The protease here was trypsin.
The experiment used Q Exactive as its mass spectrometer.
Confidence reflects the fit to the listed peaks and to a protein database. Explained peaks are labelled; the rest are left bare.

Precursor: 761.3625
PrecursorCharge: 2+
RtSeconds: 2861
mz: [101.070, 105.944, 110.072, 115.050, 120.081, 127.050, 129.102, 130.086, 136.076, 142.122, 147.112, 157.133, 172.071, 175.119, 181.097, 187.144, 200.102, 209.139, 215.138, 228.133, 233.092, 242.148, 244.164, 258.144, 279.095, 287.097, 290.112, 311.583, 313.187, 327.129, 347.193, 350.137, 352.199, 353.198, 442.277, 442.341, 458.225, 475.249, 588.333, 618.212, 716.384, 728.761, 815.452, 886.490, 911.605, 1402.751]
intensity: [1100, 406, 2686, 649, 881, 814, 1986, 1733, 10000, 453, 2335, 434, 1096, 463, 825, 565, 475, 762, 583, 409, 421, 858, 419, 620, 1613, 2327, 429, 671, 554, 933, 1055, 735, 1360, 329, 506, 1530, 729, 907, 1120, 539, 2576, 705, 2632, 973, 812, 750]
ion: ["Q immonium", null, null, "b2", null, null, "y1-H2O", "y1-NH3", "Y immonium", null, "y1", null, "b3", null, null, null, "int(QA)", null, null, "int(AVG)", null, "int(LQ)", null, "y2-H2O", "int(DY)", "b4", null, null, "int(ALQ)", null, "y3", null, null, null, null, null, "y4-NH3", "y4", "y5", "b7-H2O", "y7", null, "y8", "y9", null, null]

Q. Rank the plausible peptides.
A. GGGDYDAAVGALQAEK - 99%

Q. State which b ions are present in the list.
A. b2, b3 and b4.

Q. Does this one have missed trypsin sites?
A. No missed cleavages.

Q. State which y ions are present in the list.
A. y1, y3, y4, y5, y7, y8 and y9.

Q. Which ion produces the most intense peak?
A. m/z 136.076 is identified as Y immonium, representing the immonium ion of tyrosine.